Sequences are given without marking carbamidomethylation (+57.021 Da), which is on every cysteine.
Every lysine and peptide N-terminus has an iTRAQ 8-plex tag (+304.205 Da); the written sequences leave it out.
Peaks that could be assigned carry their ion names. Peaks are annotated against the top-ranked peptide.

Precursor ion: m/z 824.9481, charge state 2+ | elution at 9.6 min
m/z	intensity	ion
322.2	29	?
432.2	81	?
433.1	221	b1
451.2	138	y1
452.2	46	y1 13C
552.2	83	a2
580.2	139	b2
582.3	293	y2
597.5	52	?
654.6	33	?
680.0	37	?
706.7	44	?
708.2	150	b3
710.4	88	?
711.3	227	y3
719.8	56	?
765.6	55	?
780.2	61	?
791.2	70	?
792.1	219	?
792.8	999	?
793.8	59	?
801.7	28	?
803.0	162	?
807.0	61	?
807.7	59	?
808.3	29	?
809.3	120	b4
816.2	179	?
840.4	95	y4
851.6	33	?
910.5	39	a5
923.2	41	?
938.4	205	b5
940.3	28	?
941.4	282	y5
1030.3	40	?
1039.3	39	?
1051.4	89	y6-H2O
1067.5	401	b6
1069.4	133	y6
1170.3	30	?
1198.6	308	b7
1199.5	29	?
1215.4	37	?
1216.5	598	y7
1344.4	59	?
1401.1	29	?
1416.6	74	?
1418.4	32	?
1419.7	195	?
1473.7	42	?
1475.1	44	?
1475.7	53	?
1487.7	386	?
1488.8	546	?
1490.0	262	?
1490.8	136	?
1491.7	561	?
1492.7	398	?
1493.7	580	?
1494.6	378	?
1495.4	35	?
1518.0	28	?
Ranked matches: {"QFQTEEMK": 0.99}
Chemical formula: C58[13C]14H117N17[15N]2O22S
Theoretical neutral mass: 1647.8752 Da
Explained intensity: 35%
Backbone bonds with an ion: 7 of 7
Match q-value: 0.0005
Protein's organism: Saccharomyces cerevisiae
Precursor neutral mass: 1647.882 Da

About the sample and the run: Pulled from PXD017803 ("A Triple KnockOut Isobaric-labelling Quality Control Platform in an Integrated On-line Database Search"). The sample analysed here came from Saccharomyces cerevisiae. The proteins had been digested by trypsin. Peptides were fragmented with CID. Fragments were measured at unit resolution, so match them within 0.5 m/z.